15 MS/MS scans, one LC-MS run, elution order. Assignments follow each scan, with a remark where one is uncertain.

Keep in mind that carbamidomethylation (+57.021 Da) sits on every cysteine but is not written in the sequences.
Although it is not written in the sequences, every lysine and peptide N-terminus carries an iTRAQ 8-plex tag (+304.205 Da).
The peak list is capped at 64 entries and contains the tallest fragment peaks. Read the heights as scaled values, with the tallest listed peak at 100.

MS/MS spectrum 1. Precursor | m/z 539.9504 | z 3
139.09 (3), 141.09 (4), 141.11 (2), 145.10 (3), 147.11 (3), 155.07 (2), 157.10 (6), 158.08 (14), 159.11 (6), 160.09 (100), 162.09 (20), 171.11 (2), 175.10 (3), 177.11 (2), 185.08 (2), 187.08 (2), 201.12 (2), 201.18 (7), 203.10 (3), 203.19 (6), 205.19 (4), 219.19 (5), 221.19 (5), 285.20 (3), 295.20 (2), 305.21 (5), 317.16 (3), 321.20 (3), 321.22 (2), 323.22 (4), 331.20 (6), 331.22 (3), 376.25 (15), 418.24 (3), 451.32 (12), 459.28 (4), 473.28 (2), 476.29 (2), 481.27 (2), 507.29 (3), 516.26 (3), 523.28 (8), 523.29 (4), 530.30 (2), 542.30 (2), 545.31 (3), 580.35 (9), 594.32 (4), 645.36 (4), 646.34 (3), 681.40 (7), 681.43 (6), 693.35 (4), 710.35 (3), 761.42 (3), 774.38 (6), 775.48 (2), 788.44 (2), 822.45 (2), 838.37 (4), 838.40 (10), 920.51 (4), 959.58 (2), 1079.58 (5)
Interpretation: AM(+15.99)ADEVTEK
Probability: 90%
Theoretical neutral mass: 1616.8541 Da | Bonds covered: 6 of 8 | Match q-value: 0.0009 | Protein: Caveolin-1 (Cav1, P49817) | Measured neutral mass: 1616.829 Da | Stretches of unproven order: D4-E5, V6-T7
Peak assignments: [(451.32, "y1 +K"), (580.35, "y2 +E"), (376.25, "b1 +A"), (523.28, "b2 +M(+15.99)"), (594.32, "b3 +A"), (838.40, "b5 +DE"), (305.21, "cleaved tag")]

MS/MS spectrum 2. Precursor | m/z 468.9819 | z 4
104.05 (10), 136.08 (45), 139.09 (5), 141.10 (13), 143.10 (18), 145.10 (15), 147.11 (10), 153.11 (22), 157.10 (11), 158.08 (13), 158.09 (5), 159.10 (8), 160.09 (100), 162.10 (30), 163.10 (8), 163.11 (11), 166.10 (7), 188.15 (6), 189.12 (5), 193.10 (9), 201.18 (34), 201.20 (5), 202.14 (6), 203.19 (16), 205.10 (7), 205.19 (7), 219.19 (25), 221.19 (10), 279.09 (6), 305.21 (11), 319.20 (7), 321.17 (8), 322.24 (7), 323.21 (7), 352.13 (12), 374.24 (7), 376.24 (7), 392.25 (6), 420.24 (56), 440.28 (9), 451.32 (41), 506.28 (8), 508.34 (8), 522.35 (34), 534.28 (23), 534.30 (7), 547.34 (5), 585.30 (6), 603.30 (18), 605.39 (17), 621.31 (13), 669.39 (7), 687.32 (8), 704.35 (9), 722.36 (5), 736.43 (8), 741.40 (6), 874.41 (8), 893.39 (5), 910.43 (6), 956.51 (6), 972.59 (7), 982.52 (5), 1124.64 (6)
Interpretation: DNSTMGYMM(+15.99)AK
Probability: 90%
Competing matches: DNSTMGYM(+15.99)MAK, probability 5%
Localization is not certain.
Theoretical neutral mass: 1871.9041 Da | Bonds covered: 8 of 10 | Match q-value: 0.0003 | Protein: Heat shock protein HSP 90-beta (Hsp90ab1, P11499) | Measured neutral mass: 1871.898 Da | Stretches of unproven order: M5-G6, Y7-M8
Peak assignments for the leading candidate: [(451.32, "y1 +K"), (522.35, "y2 +A"), (669.39, "y3 +M(+15.99)"), (420.24, "b1 +D"), (534.28, "b2 +N"), (621.31, "b3 +S"), (722.36, "b4 +T"), (910.43, "b6 +MG"), (605.39, "y3-CH4SO"), (736.43, "y4-CH4SO"), (956.51, "y6-CH4SO"), (603.30, "b3-H2O"), (704.35, "b4-H2O"), (893.39, "b6-NH3"), (506.28, "a2"), (104.05, "imm. M"), (136.08, "imm. Y"), (305.21, "cleaved tag")]

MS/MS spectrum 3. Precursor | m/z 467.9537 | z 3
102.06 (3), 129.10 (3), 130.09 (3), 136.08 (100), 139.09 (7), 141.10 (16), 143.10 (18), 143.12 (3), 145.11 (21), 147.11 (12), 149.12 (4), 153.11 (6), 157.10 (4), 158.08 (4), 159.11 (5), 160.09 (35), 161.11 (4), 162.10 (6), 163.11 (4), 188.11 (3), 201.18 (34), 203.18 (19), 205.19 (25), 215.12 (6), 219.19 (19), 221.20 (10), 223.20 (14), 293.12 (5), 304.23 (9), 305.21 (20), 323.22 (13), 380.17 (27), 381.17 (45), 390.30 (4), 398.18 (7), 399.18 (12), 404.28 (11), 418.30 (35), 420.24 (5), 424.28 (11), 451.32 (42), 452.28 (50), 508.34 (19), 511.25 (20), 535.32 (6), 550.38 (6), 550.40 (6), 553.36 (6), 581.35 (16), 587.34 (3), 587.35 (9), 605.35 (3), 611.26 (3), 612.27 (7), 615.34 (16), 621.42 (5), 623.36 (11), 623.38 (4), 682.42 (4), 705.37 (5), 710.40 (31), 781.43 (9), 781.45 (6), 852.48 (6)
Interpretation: LYEAAVK
Probability: 99%
Theoretical neutral mass: 1400.8489 Da | Bonds covered: 6 of 6 | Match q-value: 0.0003 | Protein: N-alpha-acetyltransferase 25, NatB auxiliary subunit (Naa25, Q8BWZ3) | Measured neutral mass: 1400.839 Da | Stretches of unproven order: none
Peak assignments: [(451.32, "y1 +K"), (550.38, "y2 +V"), (621.42, "y3 +A"), (418.30, "b1 +L"), (581.35, "b2 +Y"), (710.40, "b3 +E"), (781.43, "b4 +A"), (852.48, "b5 +A"), (390.30, "a1"), (553.36, "a2"), (682.42, "a3"), (102.06, "imm. E"), (136.08, "imm. Y"), (305.21, "cleaved tag")]

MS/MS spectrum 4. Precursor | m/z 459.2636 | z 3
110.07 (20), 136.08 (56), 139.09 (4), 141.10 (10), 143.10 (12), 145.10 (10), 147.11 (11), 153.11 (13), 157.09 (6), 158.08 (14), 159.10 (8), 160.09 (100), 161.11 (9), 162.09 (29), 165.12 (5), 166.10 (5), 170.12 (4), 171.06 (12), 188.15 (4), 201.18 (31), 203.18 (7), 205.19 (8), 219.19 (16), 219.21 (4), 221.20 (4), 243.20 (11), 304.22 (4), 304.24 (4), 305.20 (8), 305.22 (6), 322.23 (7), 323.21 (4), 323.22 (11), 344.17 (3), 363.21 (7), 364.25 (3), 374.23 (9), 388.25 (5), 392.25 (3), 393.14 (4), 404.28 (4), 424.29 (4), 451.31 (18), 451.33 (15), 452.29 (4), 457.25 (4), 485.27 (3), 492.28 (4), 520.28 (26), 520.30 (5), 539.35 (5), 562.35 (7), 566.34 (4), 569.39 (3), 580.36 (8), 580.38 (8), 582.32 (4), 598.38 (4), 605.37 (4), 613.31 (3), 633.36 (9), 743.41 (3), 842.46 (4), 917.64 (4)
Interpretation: VGTM(+15.99)SEK
Probability: 90%
Theoretical neutral mass: 1374.7638 Da | Bonds covered: 4 of 6 | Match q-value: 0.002 | Protein: Four and a half LIM domains protein 1 (Fhl1, A2AEX6) | Measured neutral mass: 1374.769 Da | Stretches of unproven order: G2-T3, M4-S5
Peak assignments: [(451.31, "y1 +K"), (580.36, "y2 +E"), (404.28, "b1 +V"), (562.35, "b3 +GT")]

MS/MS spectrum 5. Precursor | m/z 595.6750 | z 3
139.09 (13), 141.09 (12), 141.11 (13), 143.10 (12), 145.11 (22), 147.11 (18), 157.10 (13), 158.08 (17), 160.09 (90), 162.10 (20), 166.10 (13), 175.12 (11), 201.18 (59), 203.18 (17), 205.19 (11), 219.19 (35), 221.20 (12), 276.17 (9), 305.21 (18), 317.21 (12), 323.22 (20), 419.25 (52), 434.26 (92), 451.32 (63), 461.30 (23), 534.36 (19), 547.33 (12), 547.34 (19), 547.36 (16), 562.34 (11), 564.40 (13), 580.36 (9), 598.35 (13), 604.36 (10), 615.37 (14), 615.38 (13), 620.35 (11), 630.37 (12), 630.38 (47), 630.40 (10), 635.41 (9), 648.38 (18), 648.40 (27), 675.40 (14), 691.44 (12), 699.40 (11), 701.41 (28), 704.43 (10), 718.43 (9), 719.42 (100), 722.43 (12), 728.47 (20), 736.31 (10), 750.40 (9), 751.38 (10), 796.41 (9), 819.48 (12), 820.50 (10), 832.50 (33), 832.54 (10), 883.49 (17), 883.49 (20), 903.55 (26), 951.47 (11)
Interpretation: NPVLVSQYEK
Probability: 90%
Theoretical neutral mass: 1784.0294 Da | Bonds covered: 5 of 9 | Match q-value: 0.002 | Protein: Archaemetzincin-2 (Amz2, Q400C8) | Measured neutral mass: 1784.003 Da | Stretches of unproven order: P2-V3, V5-Y8
Peak assignments: [(451.32, "y1 +K"), (580.36, "y2 +E"), (419.25, "b1 +N"), (615.38, "b3 +PV"), (728.47, "b4 +L"), (598.35, "b3-NH3"), (305.21, "cleaved tag")]

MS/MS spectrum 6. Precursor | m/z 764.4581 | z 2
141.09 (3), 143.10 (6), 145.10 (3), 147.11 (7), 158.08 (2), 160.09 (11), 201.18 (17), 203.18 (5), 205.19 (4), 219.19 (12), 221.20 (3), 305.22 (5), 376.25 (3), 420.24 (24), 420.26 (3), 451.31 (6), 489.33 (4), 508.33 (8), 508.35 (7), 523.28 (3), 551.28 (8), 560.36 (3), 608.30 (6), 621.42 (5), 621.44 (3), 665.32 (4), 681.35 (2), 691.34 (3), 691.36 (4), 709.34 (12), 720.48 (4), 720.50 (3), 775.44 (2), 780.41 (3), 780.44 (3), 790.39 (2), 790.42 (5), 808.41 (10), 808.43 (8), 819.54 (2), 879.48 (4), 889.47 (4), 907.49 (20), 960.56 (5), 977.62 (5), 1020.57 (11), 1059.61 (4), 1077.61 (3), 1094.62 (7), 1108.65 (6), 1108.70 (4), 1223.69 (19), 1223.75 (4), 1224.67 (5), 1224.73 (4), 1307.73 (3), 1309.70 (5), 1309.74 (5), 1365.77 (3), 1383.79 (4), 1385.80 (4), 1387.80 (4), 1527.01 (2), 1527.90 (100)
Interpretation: DMGTVVLGK
Probability: 90%
Theoretical neutral mass: 1526.8952 Da | Bonds covered: 8 of 8 | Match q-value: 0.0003 | Measured neutral mass: 1526.902 Da | Stretches of unproven order: none
Peak assignments: [(451.31, "y1 +K"), (508.35, "y2 +G"), (621.42, "y3 +L"), (720.50, "y4 +V"), (819.54, "y5 +V"), (977.62, "y7 +GT"), (1108.65, "y8 +M"), (420.24, "b1 +D"), (551.28, "b2 +M"), (608.30, "b3 +G"), (709.34, "b4 +T"), (808.41, "b5 +V"), (907.49, "b6 +V"), (1020.57, "b7 +L"), (1077.61, "b8 +G"), (691.34, "b4-H2O"), (790.42, "b5-H2O"), (889.47, "b6-H2O"), (523.28, "a2"), (681.35, "a4"), (780.41, "a5"), (1527.90, "parent")]

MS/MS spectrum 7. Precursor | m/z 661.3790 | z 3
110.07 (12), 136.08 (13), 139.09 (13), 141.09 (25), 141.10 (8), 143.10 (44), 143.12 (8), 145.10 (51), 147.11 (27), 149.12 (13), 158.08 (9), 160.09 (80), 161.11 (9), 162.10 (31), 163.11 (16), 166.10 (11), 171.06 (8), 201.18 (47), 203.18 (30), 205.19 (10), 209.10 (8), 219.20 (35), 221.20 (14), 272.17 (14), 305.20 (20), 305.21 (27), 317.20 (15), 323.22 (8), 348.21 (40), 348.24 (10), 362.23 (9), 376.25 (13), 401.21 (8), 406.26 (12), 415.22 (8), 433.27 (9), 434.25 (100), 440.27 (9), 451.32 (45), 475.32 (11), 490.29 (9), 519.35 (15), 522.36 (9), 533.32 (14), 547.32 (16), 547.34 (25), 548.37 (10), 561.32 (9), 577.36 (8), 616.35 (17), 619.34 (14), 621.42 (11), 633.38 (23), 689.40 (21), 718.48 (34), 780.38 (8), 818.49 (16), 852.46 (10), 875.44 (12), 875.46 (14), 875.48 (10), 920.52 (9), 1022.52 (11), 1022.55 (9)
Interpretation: AGQQEGFLEPGLK
Probability: 90%
Theoretical neutral mass: 1981.1094 Da | Bonds covered: 9 of 12 | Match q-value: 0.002 | Protein: Transport and Golgi organization protein 1 homolog (Mia3, Q8BI84) | Measured neutral mass: 1981.115 Da | Stretches of unproven order: E5-G6, L8-E9, G11-L12
Peak assignments: [(451.32, "y1 +K"), (621.42, "y3 +GL"), (718.48, "y4 +P"), (376.25, "b1 +A"), (433.27, "b2 +G"), (561.32, "b3 +Q"), (689.40, "b4 +Q"), (875.46, "b6 +EG"), (1022.52, "b7 +F"), (533.32, "a3"), (305.21, "cleaved tag")]

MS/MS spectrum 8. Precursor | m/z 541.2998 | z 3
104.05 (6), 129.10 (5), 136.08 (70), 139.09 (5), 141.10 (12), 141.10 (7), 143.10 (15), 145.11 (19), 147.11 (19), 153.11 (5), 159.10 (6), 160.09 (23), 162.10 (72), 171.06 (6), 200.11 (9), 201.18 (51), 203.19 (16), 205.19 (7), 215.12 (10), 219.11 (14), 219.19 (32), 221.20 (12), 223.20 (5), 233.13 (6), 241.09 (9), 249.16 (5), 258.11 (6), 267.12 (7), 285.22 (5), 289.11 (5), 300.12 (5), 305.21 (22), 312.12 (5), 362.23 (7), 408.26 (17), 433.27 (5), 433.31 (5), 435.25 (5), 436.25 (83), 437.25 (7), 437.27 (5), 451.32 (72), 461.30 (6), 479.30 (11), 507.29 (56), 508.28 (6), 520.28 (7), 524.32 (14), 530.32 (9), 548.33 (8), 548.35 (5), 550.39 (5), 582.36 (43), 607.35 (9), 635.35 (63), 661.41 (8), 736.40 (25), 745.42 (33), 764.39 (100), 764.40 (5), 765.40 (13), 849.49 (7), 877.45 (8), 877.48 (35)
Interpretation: MAQELYMK
Probability: 99%
Theoretical neutral mass: 1620.8829 Da | Bonds covered: 7 of 7 | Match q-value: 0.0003 | Protein: Eukaryotic translation initiation factor 3 subunit B (Eif3b, Q8JZQ9) | Measured neutral mass: 1620.878 Da | Stretches of unproven order: none
Peak assignments: [(451.32, "y1 +K"), (582.36, "y2 +M"), (745.42, "y3 +Y"), (436.25, "b1 +M"), (507.29, "b2 +A"), (635.35, "b3 +Q"), (764.39, "b4 +E"), (877.48, "b5 +L"), (433.31, "y1-H2O"), (408.26, "a1"), (479.30, "a2"), (607.35, "a3"), (736.40, "a4"), (104.05, "imm. M"), (136.08, "imm. Y"), (305.21, "cleaved tag")]

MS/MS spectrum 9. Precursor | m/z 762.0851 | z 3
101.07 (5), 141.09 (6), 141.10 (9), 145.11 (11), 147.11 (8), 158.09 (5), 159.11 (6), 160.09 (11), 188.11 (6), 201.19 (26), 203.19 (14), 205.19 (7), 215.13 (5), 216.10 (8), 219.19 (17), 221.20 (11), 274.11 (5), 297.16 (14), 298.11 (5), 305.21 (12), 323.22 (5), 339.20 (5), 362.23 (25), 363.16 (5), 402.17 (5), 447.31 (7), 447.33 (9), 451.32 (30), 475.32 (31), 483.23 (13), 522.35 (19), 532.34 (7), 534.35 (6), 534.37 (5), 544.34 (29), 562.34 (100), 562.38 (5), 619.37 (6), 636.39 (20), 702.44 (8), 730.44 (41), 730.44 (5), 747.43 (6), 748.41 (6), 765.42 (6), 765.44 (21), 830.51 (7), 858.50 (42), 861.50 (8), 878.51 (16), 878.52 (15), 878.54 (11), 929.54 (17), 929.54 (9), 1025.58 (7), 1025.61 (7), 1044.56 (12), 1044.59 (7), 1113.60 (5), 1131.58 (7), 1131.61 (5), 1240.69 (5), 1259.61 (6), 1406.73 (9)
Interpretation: GLSPAQADSQFLENAK
Probability: 99%
Theoretical neutral mass: 2283.2320 Da | Bonds covered: 14 of 15 | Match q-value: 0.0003 | Protein: Band 4.1-like protein 2 (Epb41l2, O70318) | Measured neutral mass: 2283.233 Da | Stretches of unproven order: P4-A5
Peak assignments: [(451.32, "y1 +K"), (522.35, "y2 +A"), (636.39, "y3 +N"), (765.44, "y4 +E"), (878.52, "y5 +L"), (1025.58, "y6 +F"), (1240.69, "y8 +SQ"), (362.23, "b1 +G"), (475.32, "b2 +L"), (562.34, "b3 +S"), (730.44, "b5 +PA"), (858.50, "b6 +Q"), (929.54, "b7 +A"), (1044.56, "b8 +D"), (1131.61, "b9 +S"), (1406.73, "b11 +QF"), (619.37, "y3-NH3"), (747.43, "y4-H2O"), (748.41, "y4-NH3"), (861.50, "y5-NH3"), (544.34, "b3-H2O"), (1113.60, "b9-H2O"), (447.33, "a2"), (534.35, "a3"), (702.44, "a5"), (363.16, "int(SQF)"), (305.21, "cleaved tag")]

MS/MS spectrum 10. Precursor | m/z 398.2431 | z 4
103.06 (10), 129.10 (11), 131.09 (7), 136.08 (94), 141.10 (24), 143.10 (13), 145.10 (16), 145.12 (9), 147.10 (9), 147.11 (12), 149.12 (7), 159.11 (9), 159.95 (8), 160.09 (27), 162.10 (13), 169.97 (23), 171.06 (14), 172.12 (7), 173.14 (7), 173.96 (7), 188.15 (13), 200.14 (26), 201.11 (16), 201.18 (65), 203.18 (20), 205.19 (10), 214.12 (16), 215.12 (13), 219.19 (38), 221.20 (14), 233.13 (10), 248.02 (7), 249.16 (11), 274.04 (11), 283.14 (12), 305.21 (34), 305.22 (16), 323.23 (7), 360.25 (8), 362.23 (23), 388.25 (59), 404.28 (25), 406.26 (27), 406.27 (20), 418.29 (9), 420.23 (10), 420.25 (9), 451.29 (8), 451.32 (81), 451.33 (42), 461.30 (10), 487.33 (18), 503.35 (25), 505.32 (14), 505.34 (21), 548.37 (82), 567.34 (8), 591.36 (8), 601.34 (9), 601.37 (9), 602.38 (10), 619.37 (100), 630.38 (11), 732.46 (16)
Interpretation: TVNIYFPK
Probability: 99%
Theoretical neutral mass: 1588.9438 Da | Bonds covered: 6 of 7 | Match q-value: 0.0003 | Protein: Phospholipase A-2-activating protein (Plaa, P27612) | Measured neutral mass: 1588.943 Da | Stretches of unproven order: Y5-F6
Peak assignments: [(451.32, "y1 +K"), (548.37, "y2 +P"), (406.26, "b1 +T"), (505.34, "b2 +V"), (619.37, "b3 +N"), (732.46, "b4 +I"), (487.33, "b2-H2O"), (136.08, "imm. Y"), (305.21, "cleaved tag")]

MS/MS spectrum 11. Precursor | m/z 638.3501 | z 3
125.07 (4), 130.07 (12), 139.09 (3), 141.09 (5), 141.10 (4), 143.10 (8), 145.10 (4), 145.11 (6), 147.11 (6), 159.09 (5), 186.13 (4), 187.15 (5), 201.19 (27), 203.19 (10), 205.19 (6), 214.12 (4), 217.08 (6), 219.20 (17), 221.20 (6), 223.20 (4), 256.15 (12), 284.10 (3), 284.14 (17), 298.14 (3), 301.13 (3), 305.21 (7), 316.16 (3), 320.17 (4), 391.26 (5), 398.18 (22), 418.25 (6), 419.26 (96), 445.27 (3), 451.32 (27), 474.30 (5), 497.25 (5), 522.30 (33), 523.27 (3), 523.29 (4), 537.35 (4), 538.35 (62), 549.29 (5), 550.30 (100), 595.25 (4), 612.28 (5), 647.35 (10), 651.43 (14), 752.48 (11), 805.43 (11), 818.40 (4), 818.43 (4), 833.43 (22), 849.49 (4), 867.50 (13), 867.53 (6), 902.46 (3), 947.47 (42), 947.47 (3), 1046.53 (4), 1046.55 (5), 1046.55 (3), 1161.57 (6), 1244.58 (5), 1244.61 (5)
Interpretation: NMPWNVDTLSK
Probability: 99%
Theoretical neutral mass: 1912.0338 Da | Bonds covered: 10 of 10 | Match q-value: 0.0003 | Protein: Hsp90 co-chaperone Cdc37 (Cdc37, Q61081) | Measured neutral mass: 1912.028 Da | Stretches of unproven order: none
Peak assignments: [(451.32, "y1 +K"), (538.35, "y2 +S"), (651.43, "y3 +L"), (752.48, "y4 +T"), (867.50, "y5 +D"), (419.26, "b1 +N"), (550.30, "b2 +M"), (647.35, "b3 +P"), (833.43, "b4 +W"), (947.47, "b5 +N"), (1046.55, "b6 +V"), (1161.57, "b7 +D"), (849.49, "y5-H2O"), (1244.61, "b8-H2O"), (391.26, "a1"), (522.30, "a2"), (805.43, "a4"), (214.12, "int(NV)"), (217.08, "int(DT)"), (256.15, "int(PW-CO)"), (284.14, "int(PW)"), (301.13, "int(WN)"), (398.18, "int(PWN)"), (497.25, "int(PWNV)"), (612.28, "int(PWNVD)"), (159.09, "imm. W"), (305.21, "cleaved tag")]

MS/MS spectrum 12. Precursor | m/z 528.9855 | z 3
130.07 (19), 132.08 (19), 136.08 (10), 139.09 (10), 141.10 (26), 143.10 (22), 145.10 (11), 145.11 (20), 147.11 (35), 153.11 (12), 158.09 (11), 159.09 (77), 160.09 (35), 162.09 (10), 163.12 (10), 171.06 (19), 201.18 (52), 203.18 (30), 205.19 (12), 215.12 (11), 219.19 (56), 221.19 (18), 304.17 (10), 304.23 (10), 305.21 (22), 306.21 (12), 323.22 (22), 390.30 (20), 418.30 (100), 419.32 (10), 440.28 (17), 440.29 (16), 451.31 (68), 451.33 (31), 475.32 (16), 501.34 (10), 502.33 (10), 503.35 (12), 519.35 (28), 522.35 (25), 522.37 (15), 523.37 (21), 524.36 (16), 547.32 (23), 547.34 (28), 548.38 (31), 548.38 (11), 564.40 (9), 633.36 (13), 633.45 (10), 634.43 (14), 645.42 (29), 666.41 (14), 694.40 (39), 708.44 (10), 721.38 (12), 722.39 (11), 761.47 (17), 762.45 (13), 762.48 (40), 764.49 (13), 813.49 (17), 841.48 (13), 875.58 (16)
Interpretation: LEFFVPPK
Probability: 90%
Theoretical neutral mass: 1583.9537 Da | Bonds covered: 7 of 7 | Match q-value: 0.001 | Measured neutral mass: 1583.935 Da | Stretches of unproven order: none
Peak assignments: [(451.31, "y1 +K"), (548.38, "y2 +P"), (645.42, "y3 +P"), (323.22, "y3 2+"), (418.30, "b1 +L"), (547.34, "b2 +E"), (694.40, "b3 +F"), (841.48, "b4 +F"), (390.30, "a1"), (519.35, "a2"), (666.41, "a3"), (813.49, "a4"), (305.21, "cleaved tag")]

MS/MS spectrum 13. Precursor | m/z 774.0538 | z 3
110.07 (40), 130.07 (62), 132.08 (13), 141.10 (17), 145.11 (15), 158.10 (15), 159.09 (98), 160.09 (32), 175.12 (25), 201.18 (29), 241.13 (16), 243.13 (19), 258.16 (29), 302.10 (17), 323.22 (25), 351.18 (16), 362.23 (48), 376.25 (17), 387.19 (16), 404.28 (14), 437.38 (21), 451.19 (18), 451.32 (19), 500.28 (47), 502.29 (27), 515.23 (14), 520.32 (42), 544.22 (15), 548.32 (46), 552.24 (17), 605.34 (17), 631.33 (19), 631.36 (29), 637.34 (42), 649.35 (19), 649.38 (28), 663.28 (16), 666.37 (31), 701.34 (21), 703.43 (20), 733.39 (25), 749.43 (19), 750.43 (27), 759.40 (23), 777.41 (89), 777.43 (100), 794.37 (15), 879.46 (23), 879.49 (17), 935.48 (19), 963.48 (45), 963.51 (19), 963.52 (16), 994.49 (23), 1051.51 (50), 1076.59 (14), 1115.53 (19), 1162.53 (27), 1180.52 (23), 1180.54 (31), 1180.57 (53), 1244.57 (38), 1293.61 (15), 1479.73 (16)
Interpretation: GWTQWIEGDELHLEM(+15.99)R
Probability: 90%
Theoretical neutral mass: 2319.1261 Da | Bonds covered: 9 of 15 | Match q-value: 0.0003 | Protein: Retinol-binding protein 1 (Rbp1, Q00915) | Measured neutral mass: 2319.140 Da | Stretches of unproven order: G1-W2, G8-L11, H12-L13, E14-M15
Peak assignments: [(175.12, "y1 +R"), (451.19, "y3 +EM(+15.99)"), (701.34, "y5 +HL"), (1115.53, "y9"), (1244.57, "y10 +E"), (548.32, "b2 +GW"), (649.35, "b3 +T"), (777.43, "b4 +Q"), (963.51, "b5 +W"), (1076.59, "b6 +I"), (935.48, "b13 2+"), (750.43, "y6-CH4SO"), (1180.57, "y10-CH4SO"), (1479.73, "y12-CH4SO"), (631.36, "b3-H2O"), (759.40, "b4-H2O"), (520.32, "a2"), (749.43, "a4"), (302.10, "int(EGD)"), (110.07, "imm. H"), (159.09, "imm. W")]

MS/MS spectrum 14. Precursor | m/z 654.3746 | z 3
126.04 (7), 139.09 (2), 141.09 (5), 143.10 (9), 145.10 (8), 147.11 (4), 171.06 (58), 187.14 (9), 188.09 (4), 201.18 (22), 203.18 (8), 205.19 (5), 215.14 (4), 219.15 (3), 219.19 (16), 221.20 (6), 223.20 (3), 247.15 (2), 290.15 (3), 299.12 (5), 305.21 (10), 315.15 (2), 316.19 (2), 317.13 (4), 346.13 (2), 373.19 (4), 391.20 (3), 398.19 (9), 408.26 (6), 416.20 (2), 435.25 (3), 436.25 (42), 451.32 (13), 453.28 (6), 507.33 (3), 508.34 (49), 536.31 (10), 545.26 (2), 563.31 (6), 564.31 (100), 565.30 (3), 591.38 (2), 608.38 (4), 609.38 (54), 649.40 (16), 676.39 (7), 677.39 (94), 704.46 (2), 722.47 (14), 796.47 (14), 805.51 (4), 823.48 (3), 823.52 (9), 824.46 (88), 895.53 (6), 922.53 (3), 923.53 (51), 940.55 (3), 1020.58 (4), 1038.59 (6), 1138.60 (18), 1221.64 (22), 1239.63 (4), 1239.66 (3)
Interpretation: QMLFCRVTLGK
Probability: 60%
Competing matches: QMLFCRVLTGK, probability 35%
The peaks leave doubt about the order of one residue pair.
Measured neutral mass: 1960.102 Da
Peak assignments for the leading candidate: [(451.32, "y1 +K"), (508.34, "y2 +G"), (722.47, "y4 +TL"), (564.31, "b2 +QM"), (677.39, "b3 +L"), (824.46, "b4 +F"), (1239.66, "b7 +CRV"), (704.46, "y4-H2O"), (1221.64, "b7-H2O"), (536.31, "a2"), (649.40, "a3"), (796.47, "a4"), (305.21, "cleaved tag")]

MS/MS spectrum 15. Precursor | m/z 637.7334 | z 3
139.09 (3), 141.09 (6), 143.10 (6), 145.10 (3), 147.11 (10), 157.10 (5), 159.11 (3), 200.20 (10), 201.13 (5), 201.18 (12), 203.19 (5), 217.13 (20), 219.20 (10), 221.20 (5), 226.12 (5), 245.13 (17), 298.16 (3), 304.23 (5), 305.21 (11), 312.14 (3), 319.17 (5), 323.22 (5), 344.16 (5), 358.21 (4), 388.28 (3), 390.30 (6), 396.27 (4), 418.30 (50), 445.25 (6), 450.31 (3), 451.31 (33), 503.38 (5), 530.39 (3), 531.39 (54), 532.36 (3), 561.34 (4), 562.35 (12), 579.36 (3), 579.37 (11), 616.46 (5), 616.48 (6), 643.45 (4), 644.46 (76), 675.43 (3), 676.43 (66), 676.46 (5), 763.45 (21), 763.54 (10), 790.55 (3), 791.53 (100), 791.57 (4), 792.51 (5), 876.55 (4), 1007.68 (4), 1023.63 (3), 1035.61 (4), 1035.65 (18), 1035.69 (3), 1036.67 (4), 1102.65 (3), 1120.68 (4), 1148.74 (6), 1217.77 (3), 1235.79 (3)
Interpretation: LLLFPFLSPQK
Probability: 99%
Theoretical neutral mass: 1910.1855 Da | Bonds covered: 10 of 10 | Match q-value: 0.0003 | Protein: Prostacyclin synthase (Ptgis, O35074) | Measured neutral mass: 1910.178 Da | Stretches of unproven order: none
Peak assignments: [(451.31, "y1 +K"), (579.37, "y2 +Q"), (676.43, "y3 +P"), (763.45, "y4 +S"), (876.55, "y5 +L"), (1023.63, "y6 +F"), (1120.68, "y7 +P"), (418.30, "b1 +L"), (531.39, "b2 +L"), (644.46, "b3 +L"), (791.53, "b4 +F"), (1035.65, "b6 +PF"), (1148.74, "b7 +L"), (1235.79, "b8 +S"), (562.35, "y2-NH3"), (1102.65, "y7-H2O"), (1217.77, "b8-H2O"), (390.30, "a1"), (503.38, "a2"), (616.48, "a3"), (763.54, "a4"), (358.21, "int(LFP)"), (305.21, "cleaved tag")]

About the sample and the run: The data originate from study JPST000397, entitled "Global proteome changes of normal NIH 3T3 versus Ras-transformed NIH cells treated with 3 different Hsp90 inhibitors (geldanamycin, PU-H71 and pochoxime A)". Sample origin: Mus musculus. Cell pellets after 24 h inhibitor or DMSO treatment; tryptic digestion, iTRAQ 8-plex labelling, peptide fractionation, LC-MS/MS on TripleTOF 5600, quantification with ProteinPilot. Experimental condition: material: cultured fibroblast cells; time: 24 h treatment; medium: DMEM with 10% fetal bovine serum; mixed in run: normal NIH-3T3 and Ras-transformed NIH-3T3 cells treated with vehicle (DMSO), geldanamycin, PU-H71 or pochoxime A. Proteins were proteolysed with trypsin. Note that the instrument was TripleTOF 5600.